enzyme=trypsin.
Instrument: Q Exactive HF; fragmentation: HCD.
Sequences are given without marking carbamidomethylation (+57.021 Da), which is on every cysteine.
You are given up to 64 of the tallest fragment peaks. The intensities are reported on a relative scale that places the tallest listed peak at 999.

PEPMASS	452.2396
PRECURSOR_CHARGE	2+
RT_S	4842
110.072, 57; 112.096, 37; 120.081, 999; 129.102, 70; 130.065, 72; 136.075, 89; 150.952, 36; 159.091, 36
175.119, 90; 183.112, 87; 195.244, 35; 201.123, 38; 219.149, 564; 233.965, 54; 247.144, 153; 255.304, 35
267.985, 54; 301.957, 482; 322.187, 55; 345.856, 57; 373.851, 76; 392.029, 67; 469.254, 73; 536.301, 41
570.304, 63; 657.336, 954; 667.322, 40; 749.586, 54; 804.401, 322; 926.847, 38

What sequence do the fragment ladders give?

The precursor ion (m/z 452.2396, charge 2+) has a neutral mass of 902.465 Da.

y ladder, starting at 19.018 for water plus a proton, read from the C-terminus:
y1 175.119: +156.101 = R
y2 322.187: +147.068 = F
y3 469.254: +147.067 = F
y4 570.304: +101.050 = T
y5 657.336: +87.032 = S
y6 804.401: +147.065 = F
The whole peptide (MH+) lies 99.07 above the last y ion, matching V

So the match is VFSTFFR, and its mass works out to 902.465 Da.

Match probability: 0.99
Identified fragments:
m/z 120.081: immonium F
m/z 175.119: y1
m/z 219.149: a2
m/z 247.144: b2
m/z 322.187: y2
m/z 469.254: y3
m/z 570.304: y4
m/z 657.336: y5
m/z 804.401: y6